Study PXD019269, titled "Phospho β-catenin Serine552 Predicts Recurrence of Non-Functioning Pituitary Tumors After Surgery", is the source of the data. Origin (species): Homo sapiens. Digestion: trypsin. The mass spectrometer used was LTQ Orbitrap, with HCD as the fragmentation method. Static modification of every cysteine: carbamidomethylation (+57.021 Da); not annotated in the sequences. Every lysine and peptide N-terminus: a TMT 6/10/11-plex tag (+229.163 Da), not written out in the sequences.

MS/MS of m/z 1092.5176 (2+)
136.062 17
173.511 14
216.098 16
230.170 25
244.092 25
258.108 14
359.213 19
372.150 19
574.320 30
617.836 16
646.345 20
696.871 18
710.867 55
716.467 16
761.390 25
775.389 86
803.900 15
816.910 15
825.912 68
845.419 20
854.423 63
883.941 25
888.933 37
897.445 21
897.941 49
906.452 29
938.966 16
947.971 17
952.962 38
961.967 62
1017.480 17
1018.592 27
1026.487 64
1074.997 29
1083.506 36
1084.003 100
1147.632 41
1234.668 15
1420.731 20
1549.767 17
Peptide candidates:
  EKSSQESGEETGSQEN (0.99)
Modifications: only the fixed ones; Molecular formula: C81[13C]8H144N22[15N]2O39; Error: -1.1 ppm; Intensity explained: 78%; Cleavages seen: 13 of 15; From protein: Secretogranin-1 (CHGB, P05060); Location: 233-248; Species: Homo sapiens; Observed mass: 2183.021 Da; Order not shown by the fragments: S3-Q5
Ion assignments: 216.10 -> internal SQ; 230.17 -> whole tag; 244.09 -> y2-H2O; 258.11 -> internal QE; 359.21 -> b1; 372.15 -> y3-H2O; 646.35 -> b8^2; 710.87 -> b9^2; 716.47 -> b2; 775.39 -> b10^2; 816.91 -> b11-H2O^2; 825.91 -> b11^2; 845.42 -> b12-H2O^2; 854.42 -> b12^2; 888.93 -> b13-H2O^2; 897.94 -> b13^2; 952.96 -> b14-H2O^2; 961.97 -> b14^2; 1017.48 -> b15-H2O^2; 1018.59 -> b5; 1026.49 -> b15^2; 1083.51 -> precursor-H2O^2; 1084.00 -> precursor-NH3^2; 1147.63 -> b6; 1234.67 -> b7; 1420.73 -> b9; 1549.77 -> b10